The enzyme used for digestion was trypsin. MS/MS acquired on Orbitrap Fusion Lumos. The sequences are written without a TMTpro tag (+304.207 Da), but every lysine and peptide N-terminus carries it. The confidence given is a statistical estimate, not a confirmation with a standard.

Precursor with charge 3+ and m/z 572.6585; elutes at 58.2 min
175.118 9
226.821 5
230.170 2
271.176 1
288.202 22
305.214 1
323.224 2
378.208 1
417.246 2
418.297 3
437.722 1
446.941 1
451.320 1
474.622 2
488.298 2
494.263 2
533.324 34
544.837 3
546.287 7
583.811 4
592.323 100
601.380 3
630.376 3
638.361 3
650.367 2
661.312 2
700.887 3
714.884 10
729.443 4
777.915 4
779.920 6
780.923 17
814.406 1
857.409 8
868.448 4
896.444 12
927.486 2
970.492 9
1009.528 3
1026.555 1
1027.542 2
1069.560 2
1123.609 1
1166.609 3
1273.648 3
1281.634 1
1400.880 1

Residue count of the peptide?
Residues: 12.

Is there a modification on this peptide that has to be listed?
None.

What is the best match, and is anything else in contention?
LDPVIGRDEEIR
Posterior probability: 99%

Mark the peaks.
y1 (175.12), y2-NH3 (271.18), y2 (288.20), whole tag (305.21), y3 (417.25), b1 (418.30), y7++ (437.72), y8++ (494.26), b2 (533.32), y4 (546.29), y10-NH3++ (583.81), y10++ (592.32), b3 (630.38), int PVIGRD (638.36), b9++ (650.37), y5 (661.31), b10++ (714.88), b4 (729.44), y7-NH3 (857.41), y8-NH3 (970.49), y9-NH3 (1069.56), y10-NH3 (1166.61), y11-NH3 (1281.63)

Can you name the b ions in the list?
b1, b2, b3, b4, b9 and b10.

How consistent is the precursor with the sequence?
The error is -0.1 ppm relative to the theoretical m/z of 572.6586.

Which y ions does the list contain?
y1, y2, y3, y4, y5, y7, y8 and y10.